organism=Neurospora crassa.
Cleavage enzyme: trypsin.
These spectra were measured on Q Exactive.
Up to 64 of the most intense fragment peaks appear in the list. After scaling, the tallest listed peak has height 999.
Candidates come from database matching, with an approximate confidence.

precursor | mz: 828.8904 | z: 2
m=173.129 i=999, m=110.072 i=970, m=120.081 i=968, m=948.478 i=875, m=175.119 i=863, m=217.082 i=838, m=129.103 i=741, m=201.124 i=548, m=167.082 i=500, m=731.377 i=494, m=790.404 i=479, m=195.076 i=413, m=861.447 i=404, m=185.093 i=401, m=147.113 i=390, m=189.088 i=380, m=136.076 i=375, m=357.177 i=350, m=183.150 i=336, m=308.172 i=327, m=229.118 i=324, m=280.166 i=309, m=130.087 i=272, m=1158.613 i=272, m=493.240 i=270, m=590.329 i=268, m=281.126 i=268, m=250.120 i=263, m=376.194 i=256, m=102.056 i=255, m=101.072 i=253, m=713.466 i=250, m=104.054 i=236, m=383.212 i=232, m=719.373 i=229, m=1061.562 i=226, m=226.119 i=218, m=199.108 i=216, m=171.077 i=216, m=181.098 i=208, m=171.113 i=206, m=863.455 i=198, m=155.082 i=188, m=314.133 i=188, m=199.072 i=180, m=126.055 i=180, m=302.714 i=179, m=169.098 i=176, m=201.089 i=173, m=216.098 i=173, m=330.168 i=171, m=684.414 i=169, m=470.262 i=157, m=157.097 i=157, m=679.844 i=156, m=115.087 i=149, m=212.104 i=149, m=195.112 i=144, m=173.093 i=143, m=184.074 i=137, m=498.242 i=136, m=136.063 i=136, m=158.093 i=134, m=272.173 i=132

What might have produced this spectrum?
#1 SIMS[+79.9663]PISAAETISNR	confident, 99%

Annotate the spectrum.
102.06 is imm. E | 104.05 is imm. M | 158.09 is y1-NH3 | 173.13 is a2 | 175.12 is y1 | 201.12 is b2 | 376.19 is y3 | 498.24 is b5-H3PO4 | 590.33 is y5 | 679.84 is y13-H3PO4 2+ | 719.37 is y6 | 790.40 is y7 | 861.45 is y8 | 948.48 is y9 | 1061.56 is y10 | 1158.61 is y11

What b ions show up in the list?
b2.

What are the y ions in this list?
y1, y3, y5, y6, y7, y8, y9, y10 and y11.